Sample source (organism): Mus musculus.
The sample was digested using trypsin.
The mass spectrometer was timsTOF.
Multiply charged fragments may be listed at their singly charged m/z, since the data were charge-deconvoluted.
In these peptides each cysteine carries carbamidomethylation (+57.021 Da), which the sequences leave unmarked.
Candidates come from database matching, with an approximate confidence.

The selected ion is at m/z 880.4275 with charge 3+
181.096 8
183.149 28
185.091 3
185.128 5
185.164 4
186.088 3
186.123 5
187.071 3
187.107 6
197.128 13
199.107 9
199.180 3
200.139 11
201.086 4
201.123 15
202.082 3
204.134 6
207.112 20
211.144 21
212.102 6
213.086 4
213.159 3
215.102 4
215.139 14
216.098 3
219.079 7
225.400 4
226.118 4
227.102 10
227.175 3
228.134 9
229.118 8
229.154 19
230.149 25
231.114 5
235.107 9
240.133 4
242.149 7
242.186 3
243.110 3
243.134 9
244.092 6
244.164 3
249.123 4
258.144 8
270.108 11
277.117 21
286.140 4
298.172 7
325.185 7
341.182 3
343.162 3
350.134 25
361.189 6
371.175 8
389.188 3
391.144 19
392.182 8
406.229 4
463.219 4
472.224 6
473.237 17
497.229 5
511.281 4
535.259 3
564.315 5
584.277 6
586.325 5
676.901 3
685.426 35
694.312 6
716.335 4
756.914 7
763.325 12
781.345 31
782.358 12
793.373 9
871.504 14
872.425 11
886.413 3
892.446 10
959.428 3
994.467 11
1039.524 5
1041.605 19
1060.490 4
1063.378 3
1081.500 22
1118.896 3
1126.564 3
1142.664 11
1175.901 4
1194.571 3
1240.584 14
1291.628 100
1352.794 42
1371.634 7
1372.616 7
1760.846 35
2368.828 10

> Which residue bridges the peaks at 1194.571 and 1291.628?
A residue mass of 97.053, that of proline (P), matches the observed gap of 97.057.

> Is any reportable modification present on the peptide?
No modification to report.

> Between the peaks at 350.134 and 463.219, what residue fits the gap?
The spacing of 113.085 matches leucine or isoleucine (L/I), whose residue mass is 113.084.

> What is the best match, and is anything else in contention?
SFDIGDQPVFEIPLSNVSQCTTGK, probability 0.99

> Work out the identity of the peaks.
y12 = 1291.63; y7 = 781.35; b3 = 350.13; y10 = 1081.50; a2 = 207.11; int PVFE = 473.24; b7 = 763.33; y9 = 994.47; b2 = 235.11; int QPV = 325.19; y6 = 694.31; y2-NH3 = 187.11; y2 = 204.13; int PVFEI = 586.33; y2-H2O = 186.12; b4 = 463.22; int DIG = 286.14; y4 = 406.23; y11 = 1194.57; b9 = 959.43